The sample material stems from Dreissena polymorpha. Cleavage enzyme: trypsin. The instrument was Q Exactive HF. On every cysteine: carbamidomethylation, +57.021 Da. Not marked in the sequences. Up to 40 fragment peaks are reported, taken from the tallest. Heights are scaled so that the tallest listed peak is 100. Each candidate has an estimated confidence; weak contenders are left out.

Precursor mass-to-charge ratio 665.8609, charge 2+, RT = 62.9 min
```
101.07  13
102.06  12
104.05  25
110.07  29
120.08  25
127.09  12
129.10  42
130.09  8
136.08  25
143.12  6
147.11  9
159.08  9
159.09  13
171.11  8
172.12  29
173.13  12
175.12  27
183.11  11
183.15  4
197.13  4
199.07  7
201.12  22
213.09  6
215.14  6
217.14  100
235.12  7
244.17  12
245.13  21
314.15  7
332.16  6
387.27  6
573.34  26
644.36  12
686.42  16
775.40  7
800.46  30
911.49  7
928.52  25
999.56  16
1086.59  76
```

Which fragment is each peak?
175.12 y1
387.27 y3
573.34 y5
686.42 y6
800.46 y7
928.52 y8
999.56 y9
1086.59 y10
245.13 b2
332.16 b3
911.49 y8-NH3
314.15 b3-H2O
217.14 a2
143.12 internal LG-CO
159.08 internal SA
171.11 internal LG
173.13 internal IS-CO
183.11 internal IS-H2O
201.12 internal IS
101.07 immonium Q
102.06 immonium E
104.05 immonium M

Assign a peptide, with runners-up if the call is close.
MISAQNLGEIVR
Match probability: 99%